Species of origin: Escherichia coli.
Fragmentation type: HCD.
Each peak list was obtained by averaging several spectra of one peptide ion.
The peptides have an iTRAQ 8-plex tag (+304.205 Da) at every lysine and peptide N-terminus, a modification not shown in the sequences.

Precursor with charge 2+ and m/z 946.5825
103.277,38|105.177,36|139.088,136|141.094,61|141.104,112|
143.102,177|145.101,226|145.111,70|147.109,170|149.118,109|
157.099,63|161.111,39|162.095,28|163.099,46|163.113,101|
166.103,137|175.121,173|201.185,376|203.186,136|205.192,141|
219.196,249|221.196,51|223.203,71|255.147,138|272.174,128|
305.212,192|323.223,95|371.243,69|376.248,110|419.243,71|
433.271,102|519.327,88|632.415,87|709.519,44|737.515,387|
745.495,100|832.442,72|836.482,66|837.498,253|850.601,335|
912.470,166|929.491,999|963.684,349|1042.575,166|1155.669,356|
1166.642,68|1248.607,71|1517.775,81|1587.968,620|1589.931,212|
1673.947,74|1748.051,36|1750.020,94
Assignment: KLIPPSQTFPR - firm, 99%
Molecular formula: C74[13C]14H146N22[15N]2O21
Theoretical neutral mass: 1891.1505 Da
Share of listed intensity explained: 43%
Cleavages seen: 7 of 10
Protein: Transaldolase A (talA, P0A867)
Order taken from the database: P5-T8
Identified fragments: [(929.491, "y8"), (737.515, "b1"), (1155.669, "y10"), (963.684, "b3"), (850.601, "b2"), (305.212, "whole tag"), (175.121, "y1"), (912.470, "y8-NH3"), (1042.575, "y9"), (255.147, "y2-NH3"), (272.174, "y2"), (832.442, "y7"), (419.243, "y3"), (709.519, "a1")]